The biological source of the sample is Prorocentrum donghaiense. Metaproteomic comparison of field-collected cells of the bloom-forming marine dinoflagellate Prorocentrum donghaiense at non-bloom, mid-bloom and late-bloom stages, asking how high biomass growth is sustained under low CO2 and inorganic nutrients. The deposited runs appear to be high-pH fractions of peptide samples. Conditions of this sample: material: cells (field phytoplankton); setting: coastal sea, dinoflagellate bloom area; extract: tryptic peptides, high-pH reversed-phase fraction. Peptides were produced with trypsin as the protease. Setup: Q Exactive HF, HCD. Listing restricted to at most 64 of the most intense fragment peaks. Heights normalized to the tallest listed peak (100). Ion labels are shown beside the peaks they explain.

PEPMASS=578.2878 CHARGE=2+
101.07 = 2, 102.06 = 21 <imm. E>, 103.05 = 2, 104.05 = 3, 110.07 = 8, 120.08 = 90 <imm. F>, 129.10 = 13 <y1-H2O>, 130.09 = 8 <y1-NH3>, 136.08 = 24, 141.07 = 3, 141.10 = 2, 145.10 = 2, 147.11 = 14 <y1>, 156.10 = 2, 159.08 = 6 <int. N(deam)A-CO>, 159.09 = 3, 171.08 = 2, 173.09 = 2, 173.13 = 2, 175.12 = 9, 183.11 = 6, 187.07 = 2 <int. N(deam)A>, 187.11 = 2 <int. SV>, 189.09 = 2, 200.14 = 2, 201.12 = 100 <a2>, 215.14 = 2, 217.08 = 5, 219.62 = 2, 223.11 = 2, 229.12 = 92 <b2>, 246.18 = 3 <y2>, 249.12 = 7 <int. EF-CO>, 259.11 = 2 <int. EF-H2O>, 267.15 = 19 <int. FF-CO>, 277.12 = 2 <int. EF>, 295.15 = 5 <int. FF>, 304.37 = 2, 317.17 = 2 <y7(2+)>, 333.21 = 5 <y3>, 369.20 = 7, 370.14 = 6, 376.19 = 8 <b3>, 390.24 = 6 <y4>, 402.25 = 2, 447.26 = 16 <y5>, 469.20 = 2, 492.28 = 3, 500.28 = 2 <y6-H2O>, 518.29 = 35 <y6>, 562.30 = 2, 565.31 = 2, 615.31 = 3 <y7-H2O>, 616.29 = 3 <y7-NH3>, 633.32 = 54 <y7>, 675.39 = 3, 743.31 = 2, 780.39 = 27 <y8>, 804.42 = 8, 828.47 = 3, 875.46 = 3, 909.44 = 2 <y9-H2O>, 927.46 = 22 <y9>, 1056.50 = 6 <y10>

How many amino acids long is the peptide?
11 residues long.

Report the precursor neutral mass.
Computed: 1154.561 Da. Method: (m/z − 1.00728) × 2.

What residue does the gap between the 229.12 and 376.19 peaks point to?
With a residue mass of 147.07, phenylalanine (F) matches the gap of 147.07.

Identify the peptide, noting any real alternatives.
VEFFN(deam)AGGSVK
Chance of being right: 99%